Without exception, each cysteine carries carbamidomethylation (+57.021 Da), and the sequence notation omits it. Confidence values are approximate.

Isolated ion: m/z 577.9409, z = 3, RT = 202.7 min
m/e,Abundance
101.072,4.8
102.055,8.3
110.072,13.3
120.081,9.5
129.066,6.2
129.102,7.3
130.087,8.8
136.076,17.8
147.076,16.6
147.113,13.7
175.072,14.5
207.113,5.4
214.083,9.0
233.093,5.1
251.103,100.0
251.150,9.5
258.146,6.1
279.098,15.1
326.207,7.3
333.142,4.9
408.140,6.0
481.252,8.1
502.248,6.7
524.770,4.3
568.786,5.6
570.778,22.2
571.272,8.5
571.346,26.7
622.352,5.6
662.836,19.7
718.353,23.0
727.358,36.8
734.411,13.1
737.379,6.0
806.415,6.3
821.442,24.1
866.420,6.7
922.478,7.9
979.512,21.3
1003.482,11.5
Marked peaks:
251.103	a2
727.358	y12²⁺
718.353	y12-H2O²⁺
570.778	y9²⁺
662.836	y11²⁺
136.076	imm(Y)
279.098	b2
147.113	y1
110.072	imm(H)
1003.482	y8
251.150	internal IH
120.081	imm(F)
130.087	y1-NH3
102.055	imm(E)
129.102	y1-H2O
502.248	y8²⁺
866.420	y7
258.146	y2-NH3
408.140	b3
737.379	y6
622.352	y5
101.072	imm(Q)
Candidate: DYEAIHHEDLSFQK
Est. probability: 0.99
Modified residues: none | Molecular formula: C77H110N20O26 | Error: +6.3 ppm | Backbone bonds with an ion: 8 of 13 | Organism: Homo sapiens

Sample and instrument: Sampled organism(s): Homo sapiens. Kinase enrichment with multidrug inhibitor beads (MIB), tryptic digestion, LC-MS/MS on a 2 m monolithic silica-C18 column with a Q Exactive, data-dependent acquisition. Acquired with HCD fragmentation.